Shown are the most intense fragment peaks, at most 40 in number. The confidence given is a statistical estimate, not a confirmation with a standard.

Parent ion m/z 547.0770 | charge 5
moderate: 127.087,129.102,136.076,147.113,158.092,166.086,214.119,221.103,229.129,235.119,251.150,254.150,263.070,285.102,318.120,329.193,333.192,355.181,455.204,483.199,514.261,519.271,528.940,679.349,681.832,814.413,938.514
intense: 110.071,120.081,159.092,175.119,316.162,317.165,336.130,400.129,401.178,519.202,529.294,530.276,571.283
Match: REDIGVGTHHLM[Oxidation]IHLENPFWWK (90%)
Elemental formula: C126H183N35O32S
Theoretical neutral mass: 2730.3489 Da
Mass error: -0.1 ppm
Bond coverage: 7 of 21
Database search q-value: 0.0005
Specificity: one end was not made by the enzyme
Stretches of unproven order: R1-D3, V6-M12, I13-F19
What each peak is: 110.071: imm. H, 401.178: b3, 571.283: b5, 120.081: imm. F, 159.092: imm. W, 316.162: y2-NH3, 333.192: y2, 129.102: y1-H2O, 519.271: y3, 681.832: b12^2+, 251.150: internal HL, 147.113: y1, 514.261: b4, 355.181: b7-H2O^2+, 214.119: internal GVG

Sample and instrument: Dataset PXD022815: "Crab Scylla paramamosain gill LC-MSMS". In terms of species, the sample is from Scylla paramamosain. Gill proteins extracted with 8 M urea and sonication, cleaned up, separated by SDS-PAGE in five fractions, in-gel trypsin digestion, fractions pooled; C18 nanoLC with 194 min gradient on Orbitrap Fusion Lumos, DDA HCD; MaxQuant LFQ. For digestion, trypsin was used. Measured on Orbitrap Fusion Lumos (HCD).